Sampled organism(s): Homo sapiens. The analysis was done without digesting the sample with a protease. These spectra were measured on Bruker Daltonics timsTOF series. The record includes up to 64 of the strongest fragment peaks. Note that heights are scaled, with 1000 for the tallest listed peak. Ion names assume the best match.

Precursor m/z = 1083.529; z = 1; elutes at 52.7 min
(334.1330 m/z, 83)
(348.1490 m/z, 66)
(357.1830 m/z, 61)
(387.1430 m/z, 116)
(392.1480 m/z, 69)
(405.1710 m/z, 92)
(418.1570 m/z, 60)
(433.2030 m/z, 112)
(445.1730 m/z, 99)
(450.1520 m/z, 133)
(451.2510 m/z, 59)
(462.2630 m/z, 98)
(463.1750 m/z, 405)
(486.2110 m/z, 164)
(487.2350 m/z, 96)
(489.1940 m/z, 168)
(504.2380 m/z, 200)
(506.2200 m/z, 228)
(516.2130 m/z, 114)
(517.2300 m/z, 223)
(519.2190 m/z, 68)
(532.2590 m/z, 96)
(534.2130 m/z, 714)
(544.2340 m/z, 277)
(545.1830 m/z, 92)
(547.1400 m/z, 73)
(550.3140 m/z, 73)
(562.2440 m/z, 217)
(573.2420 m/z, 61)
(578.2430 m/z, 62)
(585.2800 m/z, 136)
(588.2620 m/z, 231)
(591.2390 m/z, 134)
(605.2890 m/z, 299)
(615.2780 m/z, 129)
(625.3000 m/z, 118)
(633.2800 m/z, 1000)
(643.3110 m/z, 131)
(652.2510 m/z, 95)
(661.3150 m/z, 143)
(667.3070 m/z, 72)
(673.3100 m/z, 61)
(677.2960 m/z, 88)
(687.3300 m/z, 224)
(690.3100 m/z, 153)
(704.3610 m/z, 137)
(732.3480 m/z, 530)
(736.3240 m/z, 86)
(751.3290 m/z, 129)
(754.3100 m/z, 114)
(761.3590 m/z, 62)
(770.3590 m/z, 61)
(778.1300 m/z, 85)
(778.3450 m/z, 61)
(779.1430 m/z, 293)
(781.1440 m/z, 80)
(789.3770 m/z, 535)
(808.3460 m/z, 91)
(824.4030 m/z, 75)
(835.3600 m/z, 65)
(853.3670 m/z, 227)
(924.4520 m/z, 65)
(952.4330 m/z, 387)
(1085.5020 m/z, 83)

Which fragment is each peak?
633.2800: b6
534.2130: b5
789.3770: b8
732.3480: b7
463.1750: b4
952.4330: b9
605.2890: a6
506.2200: a5
704.3610: a7
615.2780: b6-H2O
516.2130: b5-H2O
433.2030: internal FDAV
334.1330: internal FDA
550.3140: y5
348.1490: b3
451.2510: y4

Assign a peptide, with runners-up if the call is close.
{"AEFDAVVGYL": "99%"}

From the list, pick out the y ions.
y4 and y5.

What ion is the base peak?
Ion b6 is the peak at m/z 633.2800: the first 6 residues (AEFDAV), charge 1+.

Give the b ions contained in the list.
b3, b4, b5, b6, b7, b8 and b9.

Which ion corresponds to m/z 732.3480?
The peak at m/z 732.3480 is the ion b7, which here means the first 7 residues (AEFDAVV), charge 1+.